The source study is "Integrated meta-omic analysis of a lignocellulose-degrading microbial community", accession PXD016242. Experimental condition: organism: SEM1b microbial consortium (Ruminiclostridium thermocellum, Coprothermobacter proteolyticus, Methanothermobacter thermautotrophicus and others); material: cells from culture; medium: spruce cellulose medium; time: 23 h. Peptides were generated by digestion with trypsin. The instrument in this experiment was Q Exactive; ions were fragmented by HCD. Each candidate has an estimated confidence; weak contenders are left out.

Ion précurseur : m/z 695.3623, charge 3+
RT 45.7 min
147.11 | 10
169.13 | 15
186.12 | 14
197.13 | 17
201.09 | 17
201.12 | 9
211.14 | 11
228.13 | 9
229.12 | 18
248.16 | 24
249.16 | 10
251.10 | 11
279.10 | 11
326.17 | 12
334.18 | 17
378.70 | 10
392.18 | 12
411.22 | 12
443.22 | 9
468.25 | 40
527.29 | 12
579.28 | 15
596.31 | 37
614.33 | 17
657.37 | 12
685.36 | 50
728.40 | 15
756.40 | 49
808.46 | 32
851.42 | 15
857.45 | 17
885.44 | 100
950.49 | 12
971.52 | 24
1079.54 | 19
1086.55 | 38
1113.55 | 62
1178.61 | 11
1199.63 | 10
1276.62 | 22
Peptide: RGEALSAAEIDYIVQGYTK (0.99)
Chemical formula: C92H146N24O31 | Calculated monoisotopic mass: 2083.0586 Da | Precursor error: +3.1 ppm | Share of listed intensity explained: 84% | Cleavages seen: 13 of 18 | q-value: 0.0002 | Organism: Acetivibrio thermocellus | Neutral mass: 2083.065 Da
What each peak is:
| m/z | ion |
|---|---|
| 885.44 | b9 |
| 1113.55 | b11 |
| 685.36 | b7 |
| 756.40 | b8 |
| 468.25 | y4 |
| 1086.55 | y9 |
| 596.31 | y5 |
| 808.46 | y7 |
| 971.52 | y8 |
| 248.16 | y2 |
| 1276.62 | b12 |
| 229.12 | internal-ID |
| 857.45 | a9 |
| 334.18 | b7-H2O++ |
| 201.09 | internal-EA |
| 614.33 | b6 |
| 579.28 | y5-NH3 |
| 728.40 | a8 |
| 527.29 | b5 |
| 657.37 | a7 |
| 392.18 | internal-IDY |
| 411.22 | y3 |
| 279.10 | internal-DY |
| 251.10 | internal-DY-CO |
| 378.70 | b8++ |
| 1199.63 | y10 |
| 147.11 | y1 |
| 201.12 | internal-LS |
| 228.13 | internal-VQ |
| 443.22 | b9++ |